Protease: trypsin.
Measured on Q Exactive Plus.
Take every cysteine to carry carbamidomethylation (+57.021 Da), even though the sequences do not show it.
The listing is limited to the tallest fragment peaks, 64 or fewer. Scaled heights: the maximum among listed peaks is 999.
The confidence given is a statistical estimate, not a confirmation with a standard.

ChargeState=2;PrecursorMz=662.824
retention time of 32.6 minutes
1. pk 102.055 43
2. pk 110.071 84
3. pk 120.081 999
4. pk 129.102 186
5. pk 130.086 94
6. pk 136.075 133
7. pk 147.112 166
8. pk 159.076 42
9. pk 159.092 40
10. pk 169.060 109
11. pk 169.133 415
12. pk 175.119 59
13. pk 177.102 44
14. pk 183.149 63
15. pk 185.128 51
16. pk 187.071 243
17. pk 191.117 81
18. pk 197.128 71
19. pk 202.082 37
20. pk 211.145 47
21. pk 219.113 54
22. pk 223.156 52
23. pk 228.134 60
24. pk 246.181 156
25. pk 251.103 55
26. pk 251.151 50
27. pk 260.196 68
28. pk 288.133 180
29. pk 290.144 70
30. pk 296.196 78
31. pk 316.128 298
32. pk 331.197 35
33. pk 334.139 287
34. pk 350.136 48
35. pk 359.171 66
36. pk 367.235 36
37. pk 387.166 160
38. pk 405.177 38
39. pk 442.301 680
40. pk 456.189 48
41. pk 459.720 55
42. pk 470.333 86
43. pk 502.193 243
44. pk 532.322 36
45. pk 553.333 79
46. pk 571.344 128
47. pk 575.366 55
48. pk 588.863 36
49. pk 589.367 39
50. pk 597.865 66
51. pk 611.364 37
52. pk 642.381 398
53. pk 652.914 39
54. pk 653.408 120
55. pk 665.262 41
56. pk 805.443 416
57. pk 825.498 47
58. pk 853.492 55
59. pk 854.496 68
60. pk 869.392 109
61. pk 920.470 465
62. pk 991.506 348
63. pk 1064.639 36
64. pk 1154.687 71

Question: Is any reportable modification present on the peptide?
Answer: No, nothing to report.

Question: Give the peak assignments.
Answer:
y1 +K 147.112
y2 +V 246.181
y4 +PV 442.301
y5 +E 571.344
y6 +A 642.381
y7 +Y 805.443
y8 +D 920.470
y9 +A 991.506
b2 +EG 187.071
b3 +F 334.139
b4 +A 405.177
y1-H2O 129.102
y1-NH3 130.086
y5-H2O 553.333
b2-H2O 169.060
b3-H2O 316.128
b4-H2O 387.166
b5-H2O 502.193
b6-H2O 665.262
a1 102.055
a2 159.076
internal-PV-CO 169.133
internal-FA-CO 191.117
internal-PV 197.128
internal-FA 219.113
internal-PVV 296.196
internal-ADY 350.136
Imm-F 120.081
Imm-Y 136.075

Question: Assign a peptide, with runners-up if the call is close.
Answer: {"EGFADYAEPVVK": "99%"}

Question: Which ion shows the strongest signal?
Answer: For m/z 120.081, the assignment is Imm-F: the immonium ion of phenylalanine.

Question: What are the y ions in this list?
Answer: y1, y2, y4, y5, y6, y7, y8 and y9.